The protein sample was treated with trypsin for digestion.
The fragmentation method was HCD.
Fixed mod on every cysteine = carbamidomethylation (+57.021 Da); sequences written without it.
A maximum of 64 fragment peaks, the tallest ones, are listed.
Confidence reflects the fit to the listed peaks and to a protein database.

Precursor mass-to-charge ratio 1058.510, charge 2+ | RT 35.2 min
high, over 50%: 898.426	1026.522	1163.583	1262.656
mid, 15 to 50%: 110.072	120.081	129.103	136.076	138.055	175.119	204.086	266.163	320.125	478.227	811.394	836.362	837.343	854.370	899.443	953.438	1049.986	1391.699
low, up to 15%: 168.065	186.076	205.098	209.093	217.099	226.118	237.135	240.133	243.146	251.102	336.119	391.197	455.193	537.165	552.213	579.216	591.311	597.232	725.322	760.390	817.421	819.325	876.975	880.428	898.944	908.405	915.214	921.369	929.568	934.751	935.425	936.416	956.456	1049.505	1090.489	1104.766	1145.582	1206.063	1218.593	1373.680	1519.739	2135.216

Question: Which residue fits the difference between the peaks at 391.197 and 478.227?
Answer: gap=87.030; residue=serine (S); residue mass=87.032

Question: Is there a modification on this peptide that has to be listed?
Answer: No, none.

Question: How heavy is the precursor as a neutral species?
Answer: That works out to 2115.005 Da: (m/z − 1.00728) × 2.

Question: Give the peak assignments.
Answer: 175.119 (y1 +R), 391.197 (y3 +SE), 478.227 (y4 +S), 591.311 (y5 +L), 811.394 (y7 +GY), 898.426 (y8 +S), 1026.522 (y9 +K), 1163.583 (y10 +H), 1262.656 (y11 +V), 1391.699 (y12 +E), 760.390 (y13++ +K), 817.421 (y14++ +N), 898.944 (y15++ +Y), 956.456 (y16++ +D), 205.098 (b2 +FG), 320.125 (b3 +D), 597.232 (b5 +YN), 725.322 (b6 +K), 854.370 (b7 +E), 953.438 (b8 +V), 1090.489 (b9 +H), 1218.593 (b10 +K), 880.428 (y8-H2O), 1145.582 (y10-H2O), 1373.680 (y12-H2O), 579.216 (b5-H2O), 836.362 (b7-H2O), 837.343 (b7-NH3), 935.425 (b8-H2O), 936.416 (b8-NH3), 1049.505 (parent-H2O++), 1049.986 (parent-NH3++), 237.135 (internal VH), 243.146 (internal NK), 266.163 (internal HK), 336.119 (internal GDY), 110.072 (imm(H)), 120.081 (imm(F)), 136.076 (imm(Y))

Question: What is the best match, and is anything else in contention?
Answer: FGDYNKEVHKSGYLSSER
Confidence: 99%

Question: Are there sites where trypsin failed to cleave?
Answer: The enzyme failed to cut after K6 and K10, giving a count of 2.

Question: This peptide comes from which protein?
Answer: Ezrin (EZR, P15311), residues 134 to 151.

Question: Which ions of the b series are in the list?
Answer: b2, b3, b5, b6, b7, b8, b9 and b10.

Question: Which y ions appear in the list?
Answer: y1, y3, y4, y5, y7, y8, y9, y10, y11, y12, y13, y14, y15 and y16.